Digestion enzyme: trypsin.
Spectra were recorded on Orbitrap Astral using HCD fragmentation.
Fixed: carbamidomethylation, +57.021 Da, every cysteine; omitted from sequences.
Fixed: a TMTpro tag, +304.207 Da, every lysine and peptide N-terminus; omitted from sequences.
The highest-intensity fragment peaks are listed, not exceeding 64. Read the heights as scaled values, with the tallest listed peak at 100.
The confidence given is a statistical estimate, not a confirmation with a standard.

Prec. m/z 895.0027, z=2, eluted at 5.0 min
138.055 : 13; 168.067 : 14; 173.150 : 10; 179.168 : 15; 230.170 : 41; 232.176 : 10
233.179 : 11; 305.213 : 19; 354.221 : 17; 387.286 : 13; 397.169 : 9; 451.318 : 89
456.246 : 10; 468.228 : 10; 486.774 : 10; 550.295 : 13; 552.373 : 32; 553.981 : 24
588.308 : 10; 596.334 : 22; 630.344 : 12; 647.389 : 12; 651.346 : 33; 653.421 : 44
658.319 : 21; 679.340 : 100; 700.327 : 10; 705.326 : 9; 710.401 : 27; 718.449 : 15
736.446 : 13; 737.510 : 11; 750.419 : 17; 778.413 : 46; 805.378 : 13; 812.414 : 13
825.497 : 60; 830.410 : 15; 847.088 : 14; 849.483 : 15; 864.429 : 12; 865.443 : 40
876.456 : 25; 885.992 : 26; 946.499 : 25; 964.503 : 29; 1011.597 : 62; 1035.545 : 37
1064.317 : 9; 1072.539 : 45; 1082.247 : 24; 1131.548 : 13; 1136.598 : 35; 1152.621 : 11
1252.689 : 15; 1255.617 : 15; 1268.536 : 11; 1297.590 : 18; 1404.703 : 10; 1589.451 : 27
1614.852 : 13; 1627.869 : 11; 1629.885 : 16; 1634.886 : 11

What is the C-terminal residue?
That is lysine (K).

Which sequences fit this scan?
NMEVSVATTTK [99%]

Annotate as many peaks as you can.
- 305.213: tag ion
- 451.318: y1+
- 550.295: b2+
- 552.373: y2+
- 651.346: a3+
- 653.421: y3+
- 679.340: b3+
- 736.446: y4-H2O+
- 778.413: b4+
- 825.497: y5+
- 865.443: b5+
- 885.992: precursor-H2O++
- 946.499: b6-H2O+
- 964.503: b6+
- 1011.597: y7+
- 1035.545: b7+
- 1136.598: b8+

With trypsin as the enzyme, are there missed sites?
It has none.

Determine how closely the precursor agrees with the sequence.
Theoretical m/z = 895.0047, thus error = -2.2 ppm.

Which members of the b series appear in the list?
b2, b3, b4, b5, b6, b7 and b8.